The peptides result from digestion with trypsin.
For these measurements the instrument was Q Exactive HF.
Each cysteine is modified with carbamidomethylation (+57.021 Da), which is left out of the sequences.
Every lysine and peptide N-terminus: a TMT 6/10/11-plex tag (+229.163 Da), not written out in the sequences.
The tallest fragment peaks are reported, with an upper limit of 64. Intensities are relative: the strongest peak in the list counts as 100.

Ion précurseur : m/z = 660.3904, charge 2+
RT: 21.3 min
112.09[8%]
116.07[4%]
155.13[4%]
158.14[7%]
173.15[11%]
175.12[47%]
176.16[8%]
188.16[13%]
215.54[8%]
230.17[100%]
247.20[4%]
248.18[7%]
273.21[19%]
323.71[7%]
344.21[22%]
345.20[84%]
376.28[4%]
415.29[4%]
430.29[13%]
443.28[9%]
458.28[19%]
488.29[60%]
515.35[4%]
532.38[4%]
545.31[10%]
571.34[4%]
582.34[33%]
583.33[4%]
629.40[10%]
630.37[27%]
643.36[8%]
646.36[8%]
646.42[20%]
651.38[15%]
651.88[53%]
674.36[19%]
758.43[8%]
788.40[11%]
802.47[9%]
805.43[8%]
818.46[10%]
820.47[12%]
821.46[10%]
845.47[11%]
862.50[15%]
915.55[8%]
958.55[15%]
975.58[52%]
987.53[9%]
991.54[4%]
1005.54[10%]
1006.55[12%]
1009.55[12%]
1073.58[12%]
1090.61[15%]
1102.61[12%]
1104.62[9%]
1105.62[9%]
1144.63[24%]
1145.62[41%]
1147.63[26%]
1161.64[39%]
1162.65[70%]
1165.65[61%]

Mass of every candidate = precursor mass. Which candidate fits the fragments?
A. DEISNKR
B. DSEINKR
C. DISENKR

C: DISENKR.

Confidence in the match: near certain, 99%
Identified fragments: imm. R-NH3 112.09, y1 175.12, whole tag 230.17, b1 345.20, a2 430.29, b2 458.28, y6²⁺ 488.29, y2-NH3 515.35, y2 532.38, b3 545.31, y3-NH3 629.40, a4 646.36, y3 646.42, p-H2O²⁺ 651.38, p-NH3²⁺ 651.88, b4 674.36, y4-NH3 758.43, b5 788.40, y5-NH3 845.47, y5 862.50, y6-NH3 958.55, y6 975.58